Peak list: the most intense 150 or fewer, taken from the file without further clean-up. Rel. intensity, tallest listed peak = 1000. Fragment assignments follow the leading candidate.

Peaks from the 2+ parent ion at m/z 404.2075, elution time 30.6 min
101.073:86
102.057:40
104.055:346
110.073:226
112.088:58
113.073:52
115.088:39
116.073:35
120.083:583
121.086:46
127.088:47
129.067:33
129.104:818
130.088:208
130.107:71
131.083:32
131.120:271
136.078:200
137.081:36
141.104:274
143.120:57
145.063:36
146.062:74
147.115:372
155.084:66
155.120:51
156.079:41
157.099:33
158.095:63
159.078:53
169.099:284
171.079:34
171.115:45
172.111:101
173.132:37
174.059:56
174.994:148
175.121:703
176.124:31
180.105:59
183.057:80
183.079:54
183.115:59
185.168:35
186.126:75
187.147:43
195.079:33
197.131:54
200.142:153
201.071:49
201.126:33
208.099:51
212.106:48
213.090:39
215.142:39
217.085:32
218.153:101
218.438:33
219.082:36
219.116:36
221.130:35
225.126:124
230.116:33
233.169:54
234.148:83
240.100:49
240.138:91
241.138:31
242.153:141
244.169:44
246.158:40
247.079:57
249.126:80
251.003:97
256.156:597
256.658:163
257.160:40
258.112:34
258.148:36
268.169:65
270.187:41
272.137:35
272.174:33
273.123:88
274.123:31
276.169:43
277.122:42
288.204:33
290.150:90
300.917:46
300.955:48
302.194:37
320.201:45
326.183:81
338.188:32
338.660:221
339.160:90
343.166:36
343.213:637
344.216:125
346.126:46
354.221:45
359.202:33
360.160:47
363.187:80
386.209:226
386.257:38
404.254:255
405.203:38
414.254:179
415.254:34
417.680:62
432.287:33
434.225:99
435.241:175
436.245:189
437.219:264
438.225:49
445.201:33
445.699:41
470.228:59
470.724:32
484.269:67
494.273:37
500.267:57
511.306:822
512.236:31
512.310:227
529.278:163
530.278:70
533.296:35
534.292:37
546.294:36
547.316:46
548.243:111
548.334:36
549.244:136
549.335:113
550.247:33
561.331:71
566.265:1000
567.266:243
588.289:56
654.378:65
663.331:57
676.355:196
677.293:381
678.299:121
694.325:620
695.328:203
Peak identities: 147.12 (y1 +K) | 218.15 (y2 +A) | 432.29 (y4 +TL) | 561.33 (y5 +E) | 676.36 (y6 +D) | 247.08 (b2 +MD) | 129.10 (y1-H2O) | 130.09 (y1-NH3) | 200.14 (y2-H2O) | 201.13 (y2-NH3) | 219.08 (a2) | 102.06 (imm(E)) | 104.06 (imm(M)) | 130.11 (y1-H2O isotope)
Interpretation: MDETLAK
Match confidence: 90%
Other contenders: none close
Chemical formula: C33H58N8O13S
Calculated mass: 806.3844 Da
Precursor error: +19.8 ppm
Cleavages seen: 5 of 6

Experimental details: Conditions of this sample: material: bacterial cells; medium: meat simulation medium; time: exponential growth phase. Protein digestion was performed with trypsin. Instrument = Q Exactive HF-X; fragmentation = HCD.